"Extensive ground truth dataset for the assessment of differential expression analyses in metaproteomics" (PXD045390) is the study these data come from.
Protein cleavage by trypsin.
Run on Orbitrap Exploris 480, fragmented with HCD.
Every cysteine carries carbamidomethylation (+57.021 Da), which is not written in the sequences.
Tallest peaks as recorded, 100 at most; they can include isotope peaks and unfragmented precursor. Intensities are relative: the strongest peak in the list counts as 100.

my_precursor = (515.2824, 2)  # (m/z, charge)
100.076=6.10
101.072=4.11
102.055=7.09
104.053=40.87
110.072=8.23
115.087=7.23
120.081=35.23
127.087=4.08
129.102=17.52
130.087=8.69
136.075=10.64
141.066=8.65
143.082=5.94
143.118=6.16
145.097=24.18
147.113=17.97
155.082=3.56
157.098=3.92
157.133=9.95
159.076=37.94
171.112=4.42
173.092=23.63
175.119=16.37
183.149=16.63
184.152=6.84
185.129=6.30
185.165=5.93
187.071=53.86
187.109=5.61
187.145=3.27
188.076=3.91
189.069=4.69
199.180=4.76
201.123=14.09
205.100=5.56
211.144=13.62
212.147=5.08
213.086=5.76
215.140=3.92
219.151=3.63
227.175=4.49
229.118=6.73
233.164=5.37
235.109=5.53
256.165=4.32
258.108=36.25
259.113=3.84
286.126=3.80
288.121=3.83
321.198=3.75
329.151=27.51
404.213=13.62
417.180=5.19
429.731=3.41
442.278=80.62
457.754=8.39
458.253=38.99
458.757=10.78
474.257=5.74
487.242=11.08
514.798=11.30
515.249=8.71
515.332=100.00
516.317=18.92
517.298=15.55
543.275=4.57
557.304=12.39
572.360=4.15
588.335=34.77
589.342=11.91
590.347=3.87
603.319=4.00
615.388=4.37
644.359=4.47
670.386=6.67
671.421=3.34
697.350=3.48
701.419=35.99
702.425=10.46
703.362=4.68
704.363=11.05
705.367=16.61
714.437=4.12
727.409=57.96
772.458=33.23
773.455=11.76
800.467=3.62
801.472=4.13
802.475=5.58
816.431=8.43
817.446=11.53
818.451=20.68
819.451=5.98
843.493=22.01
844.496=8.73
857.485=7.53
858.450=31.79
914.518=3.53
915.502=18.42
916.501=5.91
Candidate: DAAALALGAEK
Confidence: very strong
Also possible: none found
Chemical formula: C44H76N12O16
Calculated monoisotopic mass: 1028.5502 Da
Precursor error: +0.0 ppm
Backbone bonds with an ion: 7 of 10
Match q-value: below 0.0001
Measured neutral mass: 1028.550 Da
Order not fixed by the main ion series: D1-A2, G8-E10
Annotated peaks:
  102.055 E immonium
  129.102 y1-H2O+
  130.087 y1-NH3+
  147.113 y1+
  159.076 a2+
  187.071 b2+
  188.076 b2+ iso1
  256.165 int. AAL
  258.108 b3+
  259.113 b3+ iso1
  404.213 y4+
  517.298 y5+
  588.335 y6+
  589.342 y6+ iso1
  590.347 y6+ iso2
  701.419 y7+
  702.425 y7+ iso1
  772.458 y8+
  773.455 y8+ iso1
  843.493 y9+
  844.496 y9+ iso1